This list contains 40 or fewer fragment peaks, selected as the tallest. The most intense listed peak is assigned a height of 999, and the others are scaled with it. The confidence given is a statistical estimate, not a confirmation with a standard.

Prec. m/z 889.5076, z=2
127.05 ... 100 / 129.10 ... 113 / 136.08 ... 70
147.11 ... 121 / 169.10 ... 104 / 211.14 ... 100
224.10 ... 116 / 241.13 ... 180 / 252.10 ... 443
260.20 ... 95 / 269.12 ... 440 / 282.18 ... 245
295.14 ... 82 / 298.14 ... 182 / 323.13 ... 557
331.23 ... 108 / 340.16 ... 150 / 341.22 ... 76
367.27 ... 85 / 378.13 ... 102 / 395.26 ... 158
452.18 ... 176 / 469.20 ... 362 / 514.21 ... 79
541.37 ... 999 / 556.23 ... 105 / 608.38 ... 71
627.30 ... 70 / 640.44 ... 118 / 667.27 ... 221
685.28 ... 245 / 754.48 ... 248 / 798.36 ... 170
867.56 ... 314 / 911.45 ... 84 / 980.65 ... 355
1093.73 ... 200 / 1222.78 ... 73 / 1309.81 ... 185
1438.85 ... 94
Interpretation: [+57.0215]-NPAESEIIINVPLAIK
Probability correct: 0.60
Lower-ranked matches: something unlisted 0.40
Interpreted peaks: y5 = 541.37; b3-NH3 = 323.13; b2-NH3 = 252.10; b2 = 269.12; b4 = 469.20; y9 = 980.65; y8 = 867.56; y7 = 754.48; internal PLA = 282.18; b6 = 685.28; b6-H2O = 667.27; y10 = 1093.73; y12 = 1309.81; internal PAE = 298.14; a2 = 241.13; b4-NH3 = 452.18; b7 = 798.36; internal PLAI = 395.26; b3 = 340.16; y1 = 147.11; y6 = 640.44; y1-H2O = 129.10; y3 = 331.23; b5 = 556.23; internal PA = 169.10; internal PL = 211.14; y2 = 260.20; y13 = 1438.85; b8 = 911.45; internal PAESE = 514.21; internal IIN = 341.22; y11 = 1222.78; internal PAESEI = 627.30

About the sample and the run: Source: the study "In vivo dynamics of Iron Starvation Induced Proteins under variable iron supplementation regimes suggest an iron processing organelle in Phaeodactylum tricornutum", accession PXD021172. The sample is from Phaeodactylum tricornutum. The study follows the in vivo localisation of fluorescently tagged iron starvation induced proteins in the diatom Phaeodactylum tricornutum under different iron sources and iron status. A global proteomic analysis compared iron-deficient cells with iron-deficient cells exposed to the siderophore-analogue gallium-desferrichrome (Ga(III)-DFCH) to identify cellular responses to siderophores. Sample details: material: cells. The protease here was trypsin. Which instrument? Q Exactive Plus.